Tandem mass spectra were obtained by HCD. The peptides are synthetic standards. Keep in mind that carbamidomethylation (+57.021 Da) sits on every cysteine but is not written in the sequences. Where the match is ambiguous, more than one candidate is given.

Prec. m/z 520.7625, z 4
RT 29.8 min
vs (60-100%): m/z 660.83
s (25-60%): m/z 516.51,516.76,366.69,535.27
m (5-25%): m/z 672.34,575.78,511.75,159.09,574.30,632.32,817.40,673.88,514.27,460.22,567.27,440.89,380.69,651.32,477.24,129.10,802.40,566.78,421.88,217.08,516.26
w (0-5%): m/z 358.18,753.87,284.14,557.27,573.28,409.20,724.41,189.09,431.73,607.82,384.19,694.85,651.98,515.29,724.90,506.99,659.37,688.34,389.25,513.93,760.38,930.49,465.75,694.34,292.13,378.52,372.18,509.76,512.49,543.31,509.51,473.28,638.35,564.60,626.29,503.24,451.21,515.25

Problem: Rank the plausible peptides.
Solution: KSFNPWGLQCHQAHLTR
Chance of being right: 0.99

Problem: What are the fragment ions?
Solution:
- 159.09: imm(W)
- 284.14: int PW
- 372.18: b6-NH3 2+
- 380.69: b6 2+
- 384.19: y9 3+
- 389.25: y3
- 409.20: b7 2+
- 421.88: y10 3+
- 431.73: y7 2+
- 440.89: y11 3+
- 460.22: b4-NH3
- 465.75: b8 2+
- 477.24: b4
- 511.75: y8 2+
- 516.26: prec-H2O 4+
- 516.51: prec-NH3 4+
- 516.76: prec-NH3 4+ M+1
- 535.27: y13 3+
- 557.27: b5-NH3
- 564.60: b14 3+
- 566.78: y9-H2O 2+
- 567.27: y9-NH3 2+
- 573.28: y14 3+
- 574.30: b5
- 575.78: y9 2+
- 632.32: y10 2+
- 651.32: y16 3+
- 660.83: y11 2+
- 753.87: y12 2+
- 760.38: b6
- 802.40: y13 2+
- 817.40: b7
- 930.49: b8

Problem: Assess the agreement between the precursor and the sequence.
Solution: -0.6 ppm, based on a calculated m/z of 520.7628.